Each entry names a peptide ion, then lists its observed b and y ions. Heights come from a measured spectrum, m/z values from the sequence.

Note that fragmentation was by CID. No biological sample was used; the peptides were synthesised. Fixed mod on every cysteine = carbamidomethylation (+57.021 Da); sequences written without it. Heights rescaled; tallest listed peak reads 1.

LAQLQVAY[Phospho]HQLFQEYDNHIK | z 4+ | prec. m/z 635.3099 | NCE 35
185.13/0.03 <b2+>
260.20/0.01 <y2+>
313.19/0.12 <b3+>
395.20/0.07 <y6++>
397.26/0.01 <y3+>
398.52/0.02 <y9+++>
426.27/0.06 <b4+>
459.72/0.03 <y7++>
511.30/0.05 <y4+>
523.75/0.05 <y8++>
524.59/0.04 <y12+++>
554.33/0.06 <b5+>
597.28/0.16 <y9++>
605.60/0.13 <y13+++>
616.79/0.27 <b10++>
626.33/0.27 <y5+>
629.28/0.06 <y14+++>
653.40/0.05 <b6+>
653.82/0.03 <y10++>
662.30/0.33 <y15+++>
673.34/0.14 <b11++>
704.99/0.18 <y16+++>
717.85/0.02 <y11++>
724.44/0.03 <b7+>
742.68/1.00 <y17+++>
746.87/0.05 <b12++>
760.35/0.02 <b18+++>
785.37/0.65 <y18+++>
789.39/0.13 <y6+>
798.04/0.10 <b19+++>
809.05/0.77 <y19+++>
810.90/0.05 <b13++>
875.42/0.08 <b14++>
907.90/0.05 <y13++>
918.43/0.10 <y7+>
943.42/0.12 <y14++>
992.95/0.19 <y15++>
1046.49/0.04 <y8+>
1056.98/0.01 <y16++>
1113.52/0.02 <y17++>
1140.02/0.02 <b18++>
1193.56/0.02 <y9+>

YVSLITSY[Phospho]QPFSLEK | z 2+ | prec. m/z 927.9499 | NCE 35
276.16/0.01 <y2+>
350.17/0.03 <b3+>
389.24/0.03 <y3+>
463.26/0.05 <b4+>
476.27/0.12 <y4+>
546.24/0.03 <y8++>
576.34/0.11 <b5+>
589.76/0.07 <y9++>
640.28/0.06 <y10++>
677.39/0.06 <b6+>
696.83/0.05 <y11++>
720.39/0.42 <y6+>
753.37/0.08 <y12++>
764.42/0.09 <b7+>
796.88/0.23 <y13++>
846.42/0.05 <y14++>
848.45/0.20 <y7+>
1007.45/0.07 <b8+>
1091.48/0.26 <y8+>
1135.51/0.22 <b9+>
1178.51/0.32 <y9+>
1232.56/0.03 <b10+>
1279.56/1.00 <y10+>
1379.63/0.07 <b11+>
1392.64/0.16 <y11+>
1466.66/0.02 <b12+>
1505.73/0.04 <y12+>
1579.74/0.04 <b13+>
1592.76/0.07 <y13+>
1691.83/0.01 <y14+>
1708.79/0.07 <b14+>

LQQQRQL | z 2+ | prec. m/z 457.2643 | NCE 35
242.15/0.56 <b2+>
260.16/0.03 <y2+>
327.69/0.10 <b5++>
336.69/0.11 <y5++>
370.21/0.11 <b3+>
391.72/0.58 <b6++>
400.72/0.15 <y6++>
416.26/0.14 <y3+>
498.27/0.04 <b4+>
544.32/0.21 <y4+>
654.37/0.13 <b5+>
672.38/1.00 <y5+>
782.43/0.01 <b6+>
800.44/0.01 <y6+>

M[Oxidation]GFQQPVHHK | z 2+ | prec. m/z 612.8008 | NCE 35
205.06/0.15 <b2+>
284.17/0.52 <y2+>
352.13/0.56 <b3+>
421.23/0.44 <y3+>
437.24/0.04 <y7++>
471.22/0.22 <b8++>
480.19/0.33 <b4+>
510.77/0.26 <y8++>
520.30/0.15 <y4+>
539.75/0.70 <b9++>
617.35/0.67 <y5+>
705.30/0.07 <b6+>
745.41/0.19 <y6+>
804.37/0.37 <b7+>
873.47/0.59 <y7+>
941.43/1.00 <b8+>
1020.54/0.07 <y8+>
1077.56/0.04 <y9+>
1078.49/0.41 <b9+>